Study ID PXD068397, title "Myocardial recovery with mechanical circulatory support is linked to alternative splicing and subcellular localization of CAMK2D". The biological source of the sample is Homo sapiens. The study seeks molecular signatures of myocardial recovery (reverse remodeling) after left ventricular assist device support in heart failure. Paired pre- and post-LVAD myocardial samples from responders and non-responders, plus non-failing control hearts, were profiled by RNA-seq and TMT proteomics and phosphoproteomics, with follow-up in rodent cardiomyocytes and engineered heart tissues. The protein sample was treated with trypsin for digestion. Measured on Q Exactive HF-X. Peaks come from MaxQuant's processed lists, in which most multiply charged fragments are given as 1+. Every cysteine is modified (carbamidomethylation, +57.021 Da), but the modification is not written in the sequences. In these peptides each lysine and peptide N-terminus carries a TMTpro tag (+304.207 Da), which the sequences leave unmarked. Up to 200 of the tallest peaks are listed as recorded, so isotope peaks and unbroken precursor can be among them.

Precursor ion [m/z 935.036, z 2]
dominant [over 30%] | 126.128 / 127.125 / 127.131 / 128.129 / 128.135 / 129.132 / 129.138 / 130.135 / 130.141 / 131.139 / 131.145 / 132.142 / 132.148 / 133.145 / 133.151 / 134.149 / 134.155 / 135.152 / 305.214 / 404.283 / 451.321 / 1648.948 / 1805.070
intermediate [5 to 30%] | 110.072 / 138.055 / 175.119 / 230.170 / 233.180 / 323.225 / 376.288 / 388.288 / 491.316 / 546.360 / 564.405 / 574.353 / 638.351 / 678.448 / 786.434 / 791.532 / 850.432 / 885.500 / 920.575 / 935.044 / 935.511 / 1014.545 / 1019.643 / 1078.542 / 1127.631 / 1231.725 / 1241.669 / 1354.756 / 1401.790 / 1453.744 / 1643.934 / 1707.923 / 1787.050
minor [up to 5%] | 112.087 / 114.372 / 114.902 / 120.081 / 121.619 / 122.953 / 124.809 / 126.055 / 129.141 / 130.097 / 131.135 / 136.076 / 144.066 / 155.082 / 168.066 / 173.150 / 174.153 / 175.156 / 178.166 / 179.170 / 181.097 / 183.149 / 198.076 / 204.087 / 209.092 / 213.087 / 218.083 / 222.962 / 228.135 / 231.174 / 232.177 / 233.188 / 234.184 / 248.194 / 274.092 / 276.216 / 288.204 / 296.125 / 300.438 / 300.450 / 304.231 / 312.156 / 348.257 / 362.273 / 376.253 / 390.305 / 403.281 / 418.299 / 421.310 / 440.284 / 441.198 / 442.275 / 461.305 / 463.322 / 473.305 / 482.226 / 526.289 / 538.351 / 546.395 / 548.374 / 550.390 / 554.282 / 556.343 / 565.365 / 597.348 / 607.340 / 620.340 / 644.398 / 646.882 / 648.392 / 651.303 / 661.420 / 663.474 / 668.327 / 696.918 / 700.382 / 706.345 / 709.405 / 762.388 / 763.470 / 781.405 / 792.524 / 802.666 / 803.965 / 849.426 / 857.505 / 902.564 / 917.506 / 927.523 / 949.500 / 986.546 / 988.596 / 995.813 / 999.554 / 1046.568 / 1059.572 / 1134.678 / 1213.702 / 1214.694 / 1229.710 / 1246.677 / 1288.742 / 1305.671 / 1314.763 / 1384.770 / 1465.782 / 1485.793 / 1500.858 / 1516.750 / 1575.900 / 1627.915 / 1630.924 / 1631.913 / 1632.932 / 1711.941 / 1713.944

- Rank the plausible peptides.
  VSM(ox)PDVELNLK (confidence 99%)

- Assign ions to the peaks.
  reporter = 126.128; reporter = 127.125; reporter = 127.131; reporter = 128.129; reporter = 128.135; reporter = 129.132; reporter = 129.138; reporter = 129.141; reporter = 130.135; reporter = 130.141; reporter = 131.135; reporter = 131.139; reporter = 131.145; reporter = 132.142; reporter = 132.148; reporter = 133.145; reporter = 133.151; reporter = 134.149; reporter = 134.155; reporter = 135.152; cleaved tag = 305.214; int. PDV = 312.156; a1 = 376.288; b1 = 404.283; int. PDVE = 441.198; y1 = 451.321; a2 = 463.322; b2-H2O = 473.305; b2 = 491.316; y2-H2O = 546.395; int. PDVEL = 554.282; y2 = 564.405; b3-CH4SO = 574.353; b3-H2O = 620.340; b3 = 638.351; y3-NH3 = 661.420; int. PDVELN = 668.327; y3 = 678.448; b5-CH4SO = 786.434; y4 = 791.532; b5 = 850.432; b6-CH4SO = 885.500; y5-H2O = 902.564; y5 = 920.575; parent(2+) = 935.044; b6 = 949.500; b7-CH4SO = 1014.545; y6 = 1019.643; b7 = 1078.542; b8-CH4SO = 1127.631; y7 = 1134.678; y8-H2O = 1213.702; y8-NH3 = 1214.694; y8 = 1231.725; b9-CH4SO = 1241.669; b9 = 1305.671; y9-CH4SO = 1314.763; b10-CH4SO = 1354.756; y10-CH4SO = 1401.790; y10 = 1465.782

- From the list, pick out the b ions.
  b1, b2, b3, b5, b6, b7 and b9.